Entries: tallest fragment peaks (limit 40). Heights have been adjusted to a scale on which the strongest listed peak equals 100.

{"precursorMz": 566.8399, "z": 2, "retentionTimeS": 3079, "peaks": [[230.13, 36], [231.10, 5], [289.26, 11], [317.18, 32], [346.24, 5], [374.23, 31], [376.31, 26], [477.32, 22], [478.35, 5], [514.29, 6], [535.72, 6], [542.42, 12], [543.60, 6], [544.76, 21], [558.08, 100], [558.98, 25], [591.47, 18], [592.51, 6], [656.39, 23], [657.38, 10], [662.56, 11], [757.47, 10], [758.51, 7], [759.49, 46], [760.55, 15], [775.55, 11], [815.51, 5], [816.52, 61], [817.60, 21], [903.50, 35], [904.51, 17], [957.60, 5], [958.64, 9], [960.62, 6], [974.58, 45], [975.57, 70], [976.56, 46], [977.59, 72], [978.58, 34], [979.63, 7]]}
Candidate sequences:
* [TMT6plex]-SGPANTK[TMT6plex], near certain, 99%
Mods: a TMT 6/10/11-plex tag on the N-terminus and a TMT 6/10/11-plex tag on K7; Monoisotopic mass: 1131.6654 Da; Intensity explained: 51%; Backbone bonds with an ion: 6 of 6; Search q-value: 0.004; Precursor neutral mass: 1131.665 Da; Order not fixed by the main ion series: none
Peak assignments: 289.26 a1, 317.18 b1, 346.24 a2, 374.23 b2, 376.31 y1, 477.32 y2, 478.35 y2 isotope, 514.29 a4, 542.42 b4, 543.60 b4 isotope, 558.08 p-H2O²⁺, 591.47 y3, 592.51 y3 isotope, 656.39 b5, 657.38 b5 isotope, 662.56 y4, 757.47 b6, 759.49 y5, 760.55 y5 isotope, 816.52 y6, 817.60 y6 isotope

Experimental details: The sample comes from Synechococcus elongatus PCC 7942 = FACHB-805. The sample: strain: PCC 7942; time: dusk; extract: soluble supernatant fraction. The peptides come from proteins digested with trypsin. Data were collected with CID fragmentation on Orbitrap Fusion Lumos. Fragment m/z values are accurate only to about 0.5.